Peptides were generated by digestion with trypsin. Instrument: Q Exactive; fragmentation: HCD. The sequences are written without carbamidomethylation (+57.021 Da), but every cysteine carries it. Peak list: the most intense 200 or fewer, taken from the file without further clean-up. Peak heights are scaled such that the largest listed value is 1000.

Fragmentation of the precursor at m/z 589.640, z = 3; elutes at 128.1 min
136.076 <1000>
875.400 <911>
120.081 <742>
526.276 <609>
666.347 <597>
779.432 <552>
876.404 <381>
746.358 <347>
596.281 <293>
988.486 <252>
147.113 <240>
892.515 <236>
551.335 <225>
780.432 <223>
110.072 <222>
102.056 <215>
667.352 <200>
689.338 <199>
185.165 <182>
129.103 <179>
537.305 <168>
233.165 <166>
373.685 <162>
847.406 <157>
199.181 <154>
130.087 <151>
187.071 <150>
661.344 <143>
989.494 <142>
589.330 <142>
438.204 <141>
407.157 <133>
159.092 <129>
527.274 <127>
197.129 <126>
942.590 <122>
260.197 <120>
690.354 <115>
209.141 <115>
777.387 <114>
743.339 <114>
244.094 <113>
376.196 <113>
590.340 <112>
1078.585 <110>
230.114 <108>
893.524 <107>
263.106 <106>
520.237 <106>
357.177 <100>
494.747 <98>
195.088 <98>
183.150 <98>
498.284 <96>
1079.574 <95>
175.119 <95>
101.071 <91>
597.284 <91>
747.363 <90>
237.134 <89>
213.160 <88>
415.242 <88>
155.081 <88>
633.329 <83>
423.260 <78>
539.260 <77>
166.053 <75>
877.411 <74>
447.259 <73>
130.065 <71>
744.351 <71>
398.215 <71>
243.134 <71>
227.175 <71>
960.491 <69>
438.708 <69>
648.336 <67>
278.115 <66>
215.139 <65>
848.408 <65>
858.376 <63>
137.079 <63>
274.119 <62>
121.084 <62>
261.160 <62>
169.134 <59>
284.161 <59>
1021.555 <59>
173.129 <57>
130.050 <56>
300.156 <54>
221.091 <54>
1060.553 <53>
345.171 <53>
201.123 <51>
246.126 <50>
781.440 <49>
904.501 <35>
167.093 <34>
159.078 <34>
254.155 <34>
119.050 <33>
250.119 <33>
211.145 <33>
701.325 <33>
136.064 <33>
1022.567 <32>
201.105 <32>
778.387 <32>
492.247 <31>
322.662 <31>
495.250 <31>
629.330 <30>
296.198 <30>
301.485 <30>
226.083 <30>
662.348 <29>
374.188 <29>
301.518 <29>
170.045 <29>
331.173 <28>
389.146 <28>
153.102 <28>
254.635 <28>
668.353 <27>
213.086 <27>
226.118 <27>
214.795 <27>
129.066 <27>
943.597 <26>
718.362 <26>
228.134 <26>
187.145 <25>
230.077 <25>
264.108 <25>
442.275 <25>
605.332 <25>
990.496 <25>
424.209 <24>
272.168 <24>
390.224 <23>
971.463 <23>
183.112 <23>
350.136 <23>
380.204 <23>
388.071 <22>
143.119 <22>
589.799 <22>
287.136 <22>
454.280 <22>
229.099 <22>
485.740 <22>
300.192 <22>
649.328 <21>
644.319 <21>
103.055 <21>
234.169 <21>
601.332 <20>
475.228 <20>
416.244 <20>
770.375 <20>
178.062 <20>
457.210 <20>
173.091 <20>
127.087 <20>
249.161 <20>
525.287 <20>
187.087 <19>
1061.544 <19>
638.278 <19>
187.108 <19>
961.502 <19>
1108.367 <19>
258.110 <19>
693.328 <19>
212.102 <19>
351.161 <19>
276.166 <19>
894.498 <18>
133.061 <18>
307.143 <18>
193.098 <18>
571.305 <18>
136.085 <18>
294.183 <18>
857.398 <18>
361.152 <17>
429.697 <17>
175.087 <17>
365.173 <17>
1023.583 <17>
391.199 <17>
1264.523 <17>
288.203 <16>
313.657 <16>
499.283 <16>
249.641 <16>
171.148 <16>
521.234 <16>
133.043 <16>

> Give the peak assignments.
imm(Q)	101.071
imm(E)	102.056
int PG-CO	127.087
y_1-H2O+	129.103
y_1-NH3+	130.087
imm(Y)	136.076
imm(Y) M+1	137.079
y_1+	147.113
int PG	155.081
int GE-CO	159.078
int GE	187.071
int YG-CO	193.098
int LI-CO	199.181
int EL-CO	215.139
int YG	221.091
int EN-H2O	226.083
int LI	227.175
b_2-NH3+	237.134
int EL	243.134
int EN	244.094
int NY-CO	250.119
b_5-H2O++	254.635
y_2+	260.197
int NY	278.115
int GEL	300.156
b_6++	345.171
int YGE	350.136
int IEN	357.177
b_7-NH3++	365.173
b_7++	373.685
b_7++ M+1	374.188
b_4-H2O+	380.204
int ENY-H2O	389.146
int NYI	391.199
b_4+	398.215
int ENY	407.157
y_3+	423.260
b_8++	438.204
b_8++ M+1	438.708
b_9-H2O++	485.740
b_9++	494.747
b_9++ M+1	495.250
b_5+	526.276
b_5+ M+1	527.274
y_4+	537.305
y_5-H2O+	648.336
a_6+	661.344
a_6+ M+1	662.348
y_5+	666.347
y_5+ M+1	667.352
y_5+ M+2	668.353
b_6+	689.338
a_7+	718.362
b_7+	746.358
b_7+ M+1	747.363
y_6+	779.432
y_6+ M+1	780.432
y_6+ M+2	781.440
a_8+	847.406
a_8+ M+1	848.408
b_8-H2O+	857.398
b_8-NH3+	858.376
b_8+	875.400
b_8+ M+1	876.404
b_8+ M+2	877.411
y_7+	892.515
y_7+ M+1	893.524
a_9+	960.491
a_9+ M+1	961.502
b_9-NH3+	971.463
b_9+	988.486
b_9+ M+1	989.494
b_9+ M+2	990.496
y_8+	1021.555
y_8+ M+1	1022.567
y_9+	1078.585

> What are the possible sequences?
RPGSQYGELIENYIK
Certainty: 99%